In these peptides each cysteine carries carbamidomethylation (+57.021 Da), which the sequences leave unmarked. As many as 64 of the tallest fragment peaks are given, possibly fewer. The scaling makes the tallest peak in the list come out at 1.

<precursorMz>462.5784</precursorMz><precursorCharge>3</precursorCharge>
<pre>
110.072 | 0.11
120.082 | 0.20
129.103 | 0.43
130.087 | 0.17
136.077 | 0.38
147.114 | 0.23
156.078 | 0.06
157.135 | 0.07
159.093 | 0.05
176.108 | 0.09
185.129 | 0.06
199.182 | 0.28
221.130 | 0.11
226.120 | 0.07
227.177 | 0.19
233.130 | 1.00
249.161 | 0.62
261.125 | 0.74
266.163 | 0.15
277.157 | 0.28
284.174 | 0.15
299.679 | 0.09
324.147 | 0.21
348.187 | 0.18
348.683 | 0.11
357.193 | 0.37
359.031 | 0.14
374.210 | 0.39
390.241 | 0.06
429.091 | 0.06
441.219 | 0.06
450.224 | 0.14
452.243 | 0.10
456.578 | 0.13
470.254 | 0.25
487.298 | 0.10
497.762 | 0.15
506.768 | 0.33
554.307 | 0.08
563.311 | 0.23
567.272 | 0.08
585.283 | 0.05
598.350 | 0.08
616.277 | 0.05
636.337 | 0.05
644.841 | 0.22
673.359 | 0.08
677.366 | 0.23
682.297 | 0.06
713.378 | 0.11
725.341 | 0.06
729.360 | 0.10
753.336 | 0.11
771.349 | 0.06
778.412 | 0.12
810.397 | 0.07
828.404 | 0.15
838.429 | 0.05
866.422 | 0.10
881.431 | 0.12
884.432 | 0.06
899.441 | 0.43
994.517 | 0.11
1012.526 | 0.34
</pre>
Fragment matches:
imm. H 110.072
y1-H2O 129.103
y1-NH3 130.087
imm. Y 136.077
y1 147.114
int. LA-CO 157.135
imm. W 159.093
int. LA 185.129
int. IL-CO 199.182
int. IL 227.177
a2 233.130
int. YI-CO 249.161
b2 261.125
y2-H2O 266.163
int. YI 277.157
y2 284.174
y4++ 299.679
int. WH 324.147
y5-H2O++ 348.187
y5-NH3++ 348.683
y5++ 357.193
b3 374.210
int. YIL 390.241
y7-H2O++ 441.219
y7++ 450.224
y3-H2O 452.243
precursor-H2O+++ 456.578
y3 470.254
b4 487.298
y8-H2O++ 497.762
y8++ 506.768
y9-H2O++ 554.307
y9++ 563.311
int. DKWH 567.272
y4 598.350
y10++ 644.841
b6 673.359
y5 713.378
y6-H2O 810.397
y6 828.404
y7-H2O 881.431
y7 899.441
y8-H2O 994.517
y8 1012.526
Candidate sequences:
1. PYILADDKWHK | probable
Modifications: none
Elemental formula: C66H96N16O17
Theoretical neutral mass: 1384.7139 Da
Precursor error: -0.4 ppm
Bond coverage: 10 of 10
Protein: Protein kinase C-binding protein NELL2 (NELL2, Q99435)
Position in protein: 142-152
Organism: Homo sapiens
Observed mass: 1384.713 Da
Residues whose order the peaks leave open: none

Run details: The biological source of the sample is Homo sapiens. Fragmentation | HCD.